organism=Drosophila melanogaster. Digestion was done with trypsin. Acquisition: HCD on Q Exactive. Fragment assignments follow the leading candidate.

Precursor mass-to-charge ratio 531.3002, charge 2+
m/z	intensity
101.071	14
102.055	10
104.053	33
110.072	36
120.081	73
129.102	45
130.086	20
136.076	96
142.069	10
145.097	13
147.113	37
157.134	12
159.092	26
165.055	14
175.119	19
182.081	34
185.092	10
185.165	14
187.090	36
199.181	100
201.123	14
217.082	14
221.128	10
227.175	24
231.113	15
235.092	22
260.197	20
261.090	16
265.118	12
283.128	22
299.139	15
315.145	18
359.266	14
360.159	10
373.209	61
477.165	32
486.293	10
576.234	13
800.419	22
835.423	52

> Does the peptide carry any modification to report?
No reportable modification.

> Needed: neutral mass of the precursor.
1060.586 Da. Working: subtract the proton mass 1.00728 from the m/z, then multiply by 2.

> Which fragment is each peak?
| m/z | ion |
|---|---|
| 102.055 | imm E |
| 104.053 | imm M |
| 129.102 | y(1)-H2O |
| 130.086 | y(1)-NH3 |
| 147.113 | y(1) |
| 199.181 | a(2) |
| 227.175 | b(2) |
| 260.197 | y(2) |
| 359.266 | y(3) |
| 360.159 | internal-MEV |
| 477.165 | internal-SEME |
| 835.423 | y(7) |

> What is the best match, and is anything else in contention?
LLSEMEVLK (confidence 99%)